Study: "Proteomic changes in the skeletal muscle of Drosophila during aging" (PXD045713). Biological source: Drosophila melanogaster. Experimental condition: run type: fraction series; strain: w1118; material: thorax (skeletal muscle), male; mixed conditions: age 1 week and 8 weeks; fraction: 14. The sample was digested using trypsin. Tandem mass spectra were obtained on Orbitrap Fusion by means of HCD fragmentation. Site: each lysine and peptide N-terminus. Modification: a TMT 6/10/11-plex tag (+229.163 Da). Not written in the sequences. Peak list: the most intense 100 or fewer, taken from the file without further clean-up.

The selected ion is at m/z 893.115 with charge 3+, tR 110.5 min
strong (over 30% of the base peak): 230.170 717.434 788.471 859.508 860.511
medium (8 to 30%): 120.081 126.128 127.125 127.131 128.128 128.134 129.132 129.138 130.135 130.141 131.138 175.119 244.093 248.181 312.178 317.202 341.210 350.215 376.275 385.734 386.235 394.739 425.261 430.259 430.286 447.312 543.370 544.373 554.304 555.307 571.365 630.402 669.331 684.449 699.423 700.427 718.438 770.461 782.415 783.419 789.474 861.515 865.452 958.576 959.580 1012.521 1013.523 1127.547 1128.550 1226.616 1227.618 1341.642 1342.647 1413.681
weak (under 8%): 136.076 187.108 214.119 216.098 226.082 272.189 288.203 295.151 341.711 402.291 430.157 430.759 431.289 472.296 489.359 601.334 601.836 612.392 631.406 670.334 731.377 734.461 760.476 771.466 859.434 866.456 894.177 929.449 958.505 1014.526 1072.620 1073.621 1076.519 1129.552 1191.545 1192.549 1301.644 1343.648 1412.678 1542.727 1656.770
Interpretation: SIISSAAVNEADVDFM[Oxidation]LDEIHR
Est. probability: 99%
Theoretical neutral mass: 2676.3268 Da; Share of listed intensity explained: 82%; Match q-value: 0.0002; Order taken from the database: E10-V13
Fragment assignments:
- imm. F, 120.081
- tag reporter, 126.128
- tag reporter, 127.125
- tag reporter, 127.131
- tag reporter, 128.128
- tag reporter, 128.134
- tag reporter, 129.132
- tag reporter, 129.138
- tag reporter, 130.135
- tag reporter, 130.141
- tag reporter, 131.138
- y(1)+, 175.119
- int(VN), 214.119
- int(NE-CO), 216.098
- int(NE-H2O), 226.082
- intact tag, 230.170
- int(NE), 244.093
- y(2)-NH3+, 295.151
- y(2)+, 312.178
- b(1)+, 317.202
- a(2)+, 402.291
- y(3)+, 425.261
- int(NEAD), 430.157
- b(2)+, 430.286
- b(2)+ 13C, 431.289
- b(3)+, 543.370
- b(3)+ 13C, 544.373
- y(4)+, 554.304
- y(4)+ 13C, 555.307
- b(4)-H2O+, 612.392
- b(4)+, 630.402
- b(4)+ 13C, 631.406
- y(5)+, 669.331
- y(5)+ 13C, 670.334
- b(5)-H2O+, 699.423
- b(5)-H2O+ 13C, 700.427
- b(5)+, 717.434
- b(5)+ 13C, 718.438
- a(6)+, 760.476
- b(6)-H2O+, 770.461
- b(6)-H2O+ 13C, 771.466
- y(6)+, 782.415
- y(6)+ 13C, 783.419
- b(6)+, 788.471
- b(6)+ 13C, 789.474
- b(7)+, 859.508
- b(7)+ 13C, 860.511
- b(7)+ 13C2, 861.515
- y(7)-CH4SO+, 865.452
- y(7)-CH4SO+ 13C, 866.456
- y(7)+, 929.449
- b(8)+, 958.576
- b(8)+ 13C, 959.580
- y(8)-CH4SO+, 1012.521
- y(8)-CH4SO+ 13C, 1013.523
- y(8)-CH4SO+ 13C2, 1014.526
- b(9)+, 1072.620
- b(9)+ 13C, 1073.621
- y(8)+, 1076.519
- y(9)-CH4SO+, 1127.547
- y(9)-CH4SO+ 13C, 1128.550
- y(9)-CH4SO+ 13C2, 1129.552
- y(9)+, 1191.545
- y(9)+ 13C, 1192.549
- y(10)-CH4SO+, 1226.616
- y(10)-CH4SO+ 13C, 1227.618
- y(11)-CH4SO+, 1341.642
- y(11)-CH4SO+ 13C, 1342.647
- y(11)-CH4SO+ 13C2, 1343.648
- y(12)-CH4SO+, 1412.678
- y(12)-CH4SO+ 13C, 1413.681